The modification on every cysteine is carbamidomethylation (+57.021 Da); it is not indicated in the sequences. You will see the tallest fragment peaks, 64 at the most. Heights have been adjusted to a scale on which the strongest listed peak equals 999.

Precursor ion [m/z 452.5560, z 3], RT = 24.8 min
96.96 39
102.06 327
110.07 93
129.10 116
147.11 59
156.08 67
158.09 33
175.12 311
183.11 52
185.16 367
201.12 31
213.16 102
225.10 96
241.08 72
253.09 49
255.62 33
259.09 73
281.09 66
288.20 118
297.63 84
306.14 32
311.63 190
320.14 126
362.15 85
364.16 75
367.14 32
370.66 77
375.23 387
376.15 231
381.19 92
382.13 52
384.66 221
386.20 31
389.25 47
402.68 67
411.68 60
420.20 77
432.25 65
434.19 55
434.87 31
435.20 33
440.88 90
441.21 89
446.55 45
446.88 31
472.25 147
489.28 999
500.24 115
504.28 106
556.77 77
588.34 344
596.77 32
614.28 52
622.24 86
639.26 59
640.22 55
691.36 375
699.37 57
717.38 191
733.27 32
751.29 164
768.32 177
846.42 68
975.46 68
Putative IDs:
#1 KN(deam)HEEEVNSLR (prob. 0.99)
Mods: deamidation on N2; Chemical formula: C55H90N18O22; Error: -1.1 ppm; Backbone bonds with an ion: 10 of 10; Order not fixed by the main ion series: none
Fragment ions: 102.06 -> immonium E; 110.07 -> immonium H; 158.09 -> y1-NH3; 175.12 -> y1; 183.11 -> internal SL-H2O; 201.12 -> internal SL; 225.10 -> internal N(deam)H-CO; 241.08 -> internal EE-H2O; 253.09 -> internal N(deam)H; 255.62 -> b4++; 259.09 -> internal EE; 288.20 -> y2; 311.63 -> b5-NH3++; 320.14 -> b5++; 364.16 -> b3-NH3; 375.23 -> y3; 376.15 -> b6-NH3++; 381.19 -> b3; 382.13 -> internal N(deam)HE; 384.66 -> b6++; 434.19 -> b7++; 446.55 -> p-H2O+++; 446.88 -> p-NH3+++; 472.25 -> y4-NH3; 489.28 -> y4; 556.77 -> y9++; 588.34 -> y5; 614.28 -> y10++; 622.24 -> b5-NH3; 639.26 -> b5; 699.37 -> y6-H2O; 717.38 -> y6; 751.29 -> b6-NH3; 768.32 -> b6; 846.42 -> y7; 975.46 -> y8

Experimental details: The sample was prepared from Homo sapiens. Peptides were produced with trypsin as the protease. Run on Q Exactive, fragmented with HCD.